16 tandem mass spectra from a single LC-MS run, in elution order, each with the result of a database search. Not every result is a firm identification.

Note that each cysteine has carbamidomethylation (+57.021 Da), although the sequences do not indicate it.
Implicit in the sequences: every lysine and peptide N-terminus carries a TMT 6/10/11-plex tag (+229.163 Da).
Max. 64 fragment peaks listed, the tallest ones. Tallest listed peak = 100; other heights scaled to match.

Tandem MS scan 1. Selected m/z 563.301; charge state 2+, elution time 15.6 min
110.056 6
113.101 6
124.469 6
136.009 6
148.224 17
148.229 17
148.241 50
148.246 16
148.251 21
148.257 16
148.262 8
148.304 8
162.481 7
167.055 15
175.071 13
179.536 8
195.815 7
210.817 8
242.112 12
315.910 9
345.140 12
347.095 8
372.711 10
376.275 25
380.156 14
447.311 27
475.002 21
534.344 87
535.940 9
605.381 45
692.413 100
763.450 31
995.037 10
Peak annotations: no assignments
Match: unidentified

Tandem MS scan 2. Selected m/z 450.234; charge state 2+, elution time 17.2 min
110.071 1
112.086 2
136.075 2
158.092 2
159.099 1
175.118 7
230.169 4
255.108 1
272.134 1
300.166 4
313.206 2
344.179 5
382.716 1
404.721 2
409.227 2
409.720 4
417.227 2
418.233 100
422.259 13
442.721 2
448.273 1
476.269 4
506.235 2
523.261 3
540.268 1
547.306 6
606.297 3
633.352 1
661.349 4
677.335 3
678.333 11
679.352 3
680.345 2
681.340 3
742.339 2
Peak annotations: no assignments
Match: unknown

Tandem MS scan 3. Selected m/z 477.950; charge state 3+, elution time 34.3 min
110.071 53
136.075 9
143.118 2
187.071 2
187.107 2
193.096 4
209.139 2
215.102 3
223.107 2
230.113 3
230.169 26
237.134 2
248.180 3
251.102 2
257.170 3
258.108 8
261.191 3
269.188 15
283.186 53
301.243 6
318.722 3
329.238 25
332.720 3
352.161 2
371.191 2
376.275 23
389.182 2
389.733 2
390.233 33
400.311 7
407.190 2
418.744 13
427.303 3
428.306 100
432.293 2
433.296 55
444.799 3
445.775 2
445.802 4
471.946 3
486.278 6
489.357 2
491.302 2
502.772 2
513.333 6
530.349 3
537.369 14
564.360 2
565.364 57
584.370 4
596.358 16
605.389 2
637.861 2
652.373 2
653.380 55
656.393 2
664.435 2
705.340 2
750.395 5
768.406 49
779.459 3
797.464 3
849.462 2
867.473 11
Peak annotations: no assignments
Match: not identified

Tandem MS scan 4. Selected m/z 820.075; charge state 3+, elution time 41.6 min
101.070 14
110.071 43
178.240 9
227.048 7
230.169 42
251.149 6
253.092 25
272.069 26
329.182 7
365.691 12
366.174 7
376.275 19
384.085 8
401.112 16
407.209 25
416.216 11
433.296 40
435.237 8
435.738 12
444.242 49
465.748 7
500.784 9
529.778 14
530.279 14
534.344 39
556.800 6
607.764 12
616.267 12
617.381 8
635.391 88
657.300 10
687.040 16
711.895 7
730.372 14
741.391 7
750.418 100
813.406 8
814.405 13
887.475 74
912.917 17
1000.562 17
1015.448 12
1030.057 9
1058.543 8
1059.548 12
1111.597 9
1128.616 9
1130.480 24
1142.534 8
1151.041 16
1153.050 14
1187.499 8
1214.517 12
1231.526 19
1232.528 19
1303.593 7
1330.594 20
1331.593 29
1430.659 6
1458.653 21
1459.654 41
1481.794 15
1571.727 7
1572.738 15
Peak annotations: no assignments
Match: unassigned

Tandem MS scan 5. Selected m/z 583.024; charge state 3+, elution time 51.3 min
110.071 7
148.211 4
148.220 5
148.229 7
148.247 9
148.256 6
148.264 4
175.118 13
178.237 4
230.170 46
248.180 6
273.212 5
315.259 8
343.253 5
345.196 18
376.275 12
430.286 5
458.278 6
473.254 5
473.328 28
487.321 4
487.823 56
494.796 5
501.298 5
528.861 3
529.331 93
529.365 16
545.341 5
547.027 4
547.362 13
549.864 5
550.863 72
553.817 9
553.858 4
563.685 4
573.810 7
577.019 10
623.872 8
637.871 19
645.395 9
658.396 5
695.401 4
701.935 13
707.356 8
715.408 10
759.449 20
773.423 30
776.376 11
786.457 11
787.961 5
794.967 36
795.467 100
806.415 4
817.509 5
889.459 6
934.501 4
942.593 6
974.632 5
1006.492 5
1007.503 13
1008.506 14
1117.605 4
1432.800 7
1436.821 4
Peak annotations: no assignments
Match: unassigned

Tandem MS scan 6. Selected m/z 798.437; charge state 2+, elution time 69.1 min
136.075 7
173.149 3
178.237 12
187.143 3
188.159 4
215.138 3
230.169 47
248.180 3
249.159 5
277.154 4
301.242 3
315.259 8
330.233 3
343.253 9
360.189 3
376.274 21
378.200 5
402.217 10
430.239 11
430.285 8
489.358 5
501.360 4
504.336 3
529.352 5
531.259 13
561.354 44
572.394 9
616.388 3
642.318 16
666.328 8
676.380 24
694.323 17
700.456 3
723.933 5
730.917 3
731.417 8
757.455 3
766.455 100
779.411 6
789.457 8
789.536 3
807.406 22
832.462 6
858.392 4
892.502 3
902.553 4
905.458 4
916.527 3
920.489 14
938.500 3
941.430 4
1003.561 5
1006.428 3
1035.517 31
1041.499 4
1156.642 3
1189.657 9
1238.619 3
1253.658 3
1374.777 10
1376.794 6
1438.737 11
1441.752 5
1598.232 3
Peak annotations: no assignments
Match: none found

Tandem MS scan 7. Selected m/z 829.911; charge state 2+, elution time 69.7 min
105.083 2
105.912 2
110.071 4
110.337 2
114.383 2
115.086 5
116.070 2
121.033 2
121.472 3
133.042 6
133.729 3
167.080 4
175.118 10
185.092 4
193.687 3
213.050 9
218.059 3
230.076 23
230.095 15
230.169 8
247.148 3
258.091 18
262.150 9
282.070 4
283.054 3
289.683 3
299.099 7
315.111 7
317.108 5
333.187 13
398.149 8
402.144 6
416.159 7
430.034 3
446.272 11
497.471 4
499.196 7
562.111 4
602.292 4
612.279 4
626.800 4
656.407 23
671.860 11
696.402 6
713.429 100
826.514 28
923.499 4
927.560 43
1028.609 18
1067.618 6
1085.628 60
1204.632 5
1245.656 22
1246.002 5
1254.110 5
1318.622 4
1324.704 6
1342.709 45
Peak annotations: no assignments
Match: no peptide assigned

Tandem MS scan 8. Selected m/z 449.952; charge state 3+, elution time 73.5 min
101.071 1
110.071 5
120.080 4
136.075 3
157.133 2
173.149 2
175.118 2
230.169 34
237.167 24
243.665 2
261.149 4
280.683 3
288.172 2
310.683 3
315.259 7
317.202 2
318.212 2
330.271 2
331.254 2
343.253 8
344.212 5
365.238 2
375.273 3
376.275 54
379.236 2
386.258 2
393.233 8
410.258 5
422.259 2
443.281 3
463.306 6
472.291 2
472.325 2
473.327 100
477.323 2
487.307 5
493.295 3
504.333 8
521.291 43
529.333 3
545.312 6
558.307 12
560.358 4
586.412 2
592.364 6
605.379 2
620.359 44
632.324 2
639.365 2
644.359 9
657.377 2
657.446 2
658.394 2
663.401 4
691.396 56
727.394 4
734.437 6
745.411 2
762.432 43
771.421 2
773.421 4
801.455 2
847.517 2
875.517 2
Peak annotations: no assignments
Match: unknown

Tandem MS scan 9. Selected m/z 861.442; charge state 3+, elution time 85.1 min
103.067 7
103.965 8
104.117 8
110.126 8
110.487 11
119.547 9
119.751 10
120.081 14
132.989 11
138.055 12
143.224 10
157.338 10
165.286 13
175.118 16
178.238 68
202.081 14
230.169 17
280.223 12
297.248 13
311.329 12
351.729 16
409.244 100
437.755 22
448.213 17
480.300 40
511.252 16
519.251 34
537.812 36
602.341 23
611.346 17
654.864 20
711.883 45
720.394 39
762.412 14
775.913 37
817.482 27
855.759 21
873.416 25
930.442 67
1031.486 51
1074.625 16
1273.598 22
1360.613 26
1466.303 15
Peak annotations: no assignments
Match: no confident match
Part of the spectrum fits: KDDGISFSNQTGPAWAGSER, charge 3, m/z 861.11; its peaks: y1 at 175.12, y4 at 448.21, y5 at 519.25, b3 at 817.48, y8 at 873.42, y9 at 930.44, y10 at 1031.49, b6 at 1074.63, y12 at 1273.60

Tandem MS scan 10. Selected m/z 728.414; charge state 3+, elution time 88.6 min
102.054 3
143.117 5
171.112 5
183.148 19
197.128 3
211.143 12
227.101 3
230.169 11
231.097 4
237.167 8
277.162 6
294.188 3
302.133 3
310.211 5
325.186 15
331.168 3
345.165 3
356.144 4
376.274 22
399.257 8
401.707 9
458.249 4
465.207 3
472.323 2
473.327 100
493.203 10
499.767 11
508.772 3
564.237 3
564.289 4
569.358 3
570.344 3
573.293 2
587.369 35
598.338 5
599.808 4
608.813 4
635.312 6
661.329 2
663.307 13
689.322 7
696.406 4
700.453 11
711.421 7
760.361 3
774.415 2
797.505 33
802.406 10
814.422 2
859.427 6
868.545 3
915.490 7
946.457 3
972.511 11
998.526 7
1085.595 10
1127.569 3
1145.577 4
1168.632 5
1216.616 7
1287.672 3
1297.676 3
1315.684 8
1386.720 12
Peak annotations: no assignments
Match: no confident match

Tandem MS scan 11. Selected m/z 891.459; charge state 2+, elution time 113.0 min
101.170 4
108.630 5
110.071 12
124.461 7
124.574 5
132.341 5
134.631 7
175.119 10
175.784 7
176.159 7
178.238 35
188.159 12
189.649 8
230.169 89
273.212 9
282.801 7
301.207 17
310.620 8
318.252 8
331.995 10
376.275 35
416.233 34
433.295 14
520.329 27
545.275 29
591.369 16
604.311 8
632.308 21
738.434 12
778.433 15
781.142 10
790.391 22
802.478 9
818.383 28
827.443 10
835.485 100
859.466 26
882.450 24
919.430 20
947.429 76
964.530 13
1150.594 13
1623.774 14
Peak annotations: no assignments
Match: unassigned

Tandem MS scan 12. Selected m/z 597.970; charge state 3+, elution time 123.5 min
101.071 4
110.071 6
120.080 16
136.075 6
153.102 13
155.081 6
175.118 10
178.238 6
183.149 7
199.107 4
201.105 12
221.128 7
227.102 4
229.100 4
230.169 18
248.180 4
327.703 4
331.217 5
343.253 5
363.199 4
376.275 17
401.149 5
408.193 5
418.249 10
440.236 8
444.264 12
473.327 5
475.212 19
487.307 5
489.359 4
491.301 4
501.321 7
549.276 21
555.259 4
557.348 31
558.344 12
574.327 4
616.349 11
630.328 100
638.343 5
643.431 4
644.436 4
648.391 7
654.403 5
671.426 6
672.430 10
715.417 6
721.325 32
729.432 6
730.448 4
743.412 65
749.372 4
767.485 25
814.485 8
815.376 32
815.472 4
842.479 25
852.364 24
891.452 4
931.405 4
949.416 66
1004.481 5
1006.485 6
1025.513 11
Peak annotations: no assignments
Match: not identified
Part of the spectrum fits: VDIPLPIPYDHQR, charge 3, m/z 598.00; its peaks: y1 at 175.12, y3 at 440.24, b2 at 444.26, y4 at 555.26, b3 at 557.35, b4 at 654.40, b5 at 767.49, y6 at 815.38, y8 at 1025.51

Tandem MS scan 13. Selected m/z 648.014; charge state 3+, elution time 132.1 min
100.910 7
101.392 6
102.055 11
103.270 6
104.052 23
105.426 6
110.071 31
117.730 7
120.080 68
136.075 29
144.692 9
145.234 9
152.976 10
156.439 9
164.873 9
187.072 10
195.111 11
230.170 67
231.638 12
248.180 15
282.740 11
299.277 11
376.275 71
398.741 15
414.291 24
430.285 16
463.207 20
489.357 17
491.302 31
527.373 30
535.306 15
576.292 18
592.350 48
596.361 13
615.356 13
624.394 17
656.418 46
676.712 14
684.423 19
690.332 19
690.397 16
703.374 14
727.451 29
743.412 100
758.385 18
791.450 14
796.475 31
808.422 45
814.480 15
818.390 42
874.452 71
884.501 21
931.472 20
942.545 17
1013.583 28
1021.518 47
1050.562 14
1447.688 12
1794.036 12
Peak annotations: Imm-E at 102.06, Imm-M at 104.05, Imm-F at 120.08, whole tag at 230.17, y1 at 376.28, b2 at 430.29, y2 at 491.30, y3 at 592.35, b4-H2O at 596.36, y4-H2O at 703.37, b5 at 743.41, y5 at 808.42, b6 at 874.45, b7 at 1021.52, y7-H2O at 1050.56
Match: ISPSEMFLSETDK
Assignment confidence: 0.98

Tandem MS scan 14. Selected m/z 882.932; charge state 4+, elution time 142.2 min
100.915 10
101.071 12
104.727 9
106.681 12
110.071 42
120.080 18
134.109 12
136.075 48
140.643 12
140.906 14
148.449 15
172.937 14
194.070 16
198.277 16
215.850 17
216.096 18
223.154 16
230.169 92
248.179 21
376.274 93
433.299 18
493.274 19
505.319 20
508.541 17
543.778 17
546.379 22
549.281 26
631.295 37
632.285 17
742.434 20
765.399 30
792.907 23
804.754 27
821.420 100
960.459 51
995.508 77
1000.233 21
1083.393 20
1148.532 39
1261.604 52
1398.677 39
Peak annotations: Imm-Q at 101.07, Imm-H at 110.07, Imm-F at 120.08, Imm-Y at 136.08, whole tag at 230.17, int(PGAGPL) at 493.27, y4 at 549.28, b5 at 821.42, y8 at 960.46, y19++ at 995.51, y10 at 1148.53, b9 at 1261.60, y12 at 1398.68
Match: IYAEDPDNNFMPGAGPLVHLSTPQADLCTR
Assignment confidence: 0.60

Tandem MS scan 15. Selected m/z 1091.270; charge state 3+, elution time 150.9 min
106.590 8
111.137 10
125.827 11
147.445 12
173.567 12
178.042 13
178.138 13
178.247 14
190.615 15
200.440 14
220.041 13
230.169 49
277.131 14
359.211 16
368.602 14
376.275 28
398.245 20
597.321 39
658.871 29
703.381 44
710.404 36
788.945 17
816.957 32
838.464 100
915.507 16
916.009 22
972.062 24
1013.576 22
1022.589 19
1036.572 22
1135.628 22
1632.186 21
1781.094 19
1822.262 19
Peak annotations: no assignments
Match: unknown

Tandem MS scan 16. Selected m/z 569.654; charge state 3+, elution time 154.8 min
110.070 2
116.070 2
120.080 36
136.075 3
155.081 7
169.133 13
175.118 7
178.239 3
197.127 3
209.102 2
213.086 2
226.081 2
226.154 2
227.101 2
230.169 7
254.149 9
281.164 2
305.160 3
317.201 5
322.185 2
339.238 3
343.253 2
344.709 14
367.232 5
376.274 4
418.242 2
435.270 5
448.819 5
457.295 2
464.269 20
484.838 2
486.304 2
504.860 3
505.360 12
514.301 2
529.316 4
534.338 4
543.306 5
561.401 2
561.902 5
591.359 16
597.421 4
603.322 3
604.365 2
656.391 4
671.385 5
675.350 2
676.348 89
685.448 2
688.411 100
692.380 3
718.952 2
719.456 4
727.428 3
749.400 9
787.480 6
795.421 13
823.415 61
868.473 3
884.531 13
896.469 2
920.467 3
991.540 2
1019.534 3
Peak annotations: no assignments
Match: none found

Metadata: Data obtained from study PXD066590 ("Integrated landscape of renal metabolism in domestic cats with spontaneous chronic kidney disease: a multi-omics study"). The sample is from Felis catus. The proteins were cleaved with trypsin. The instrument was Orbitrap Fusion Lumos.